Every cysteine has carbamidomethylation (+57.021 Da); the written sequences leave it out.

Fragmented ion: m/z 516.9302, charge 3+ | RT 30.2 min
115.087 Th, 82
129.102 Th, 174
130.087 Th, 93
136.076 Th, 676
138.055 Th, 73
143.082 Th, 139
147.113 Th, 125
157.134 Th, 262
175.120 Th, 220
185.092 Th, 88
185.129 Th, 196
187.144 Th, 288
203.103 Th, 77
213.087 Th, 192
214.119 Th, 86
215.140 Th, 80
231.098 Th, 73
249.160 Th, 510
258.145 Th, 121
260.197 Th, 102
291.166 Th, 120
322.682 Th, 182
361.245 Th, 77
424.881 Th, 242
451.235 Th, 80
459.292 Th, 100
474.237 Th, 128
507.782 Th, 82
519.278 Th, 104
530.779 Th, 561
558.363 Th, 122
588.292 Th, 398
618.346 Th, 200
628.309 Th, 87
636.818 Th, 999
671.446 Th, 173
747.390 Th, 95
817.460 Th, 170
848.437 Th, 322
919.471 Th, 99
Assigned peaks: 175.120 [y1 +R]; 322.682 [y5^2]; 474.237 [y8^2 +TSD]; 530.779 [y9^2 +L]; 588.292 [y10^2 +D]; 636.818 [y11^2 +P]; 424.881 [y11^3]; 628.309 [y11-NH3^2]; 249.160 [a2]; 185.092 [int. PD-CO]; 187.144 [int. LT-CO]; 213.087 [int. PD]; 215.140 [int. LT]; 136.076 [immonium Y]
Peptide candidates:
* YLPDLTSDNAQRR | almost certain
Modified residues: none | Formula: C65H105N21O23 | Share of listed intensity explained: 58% | Bonds covered: 6 of 12 | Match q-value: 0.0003 | From protein: DNA polymerase I (polA, Q0RGY0) | Protein positions: 779-791 | Stretches of unproven order: Y1-L2, T6-D8, N9-R12
Another precursor seems to contribute: LATEVLDGSK, charge 2, m/z 516.78; its peaks: 147.113 [y1]; 185.129 [b2]; 291.166 [y3]; 519.278 [y5]; 618.346 [y6]; 747.390 [y7]; 848.437 [y8]; 919.471 [y9]

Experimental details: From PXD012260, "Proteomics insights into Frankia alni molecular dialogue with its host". Sample: Frankia alni ACN14a. The enzyme used for digestion was trypsin. For these measurements the instrument was Q Exactive.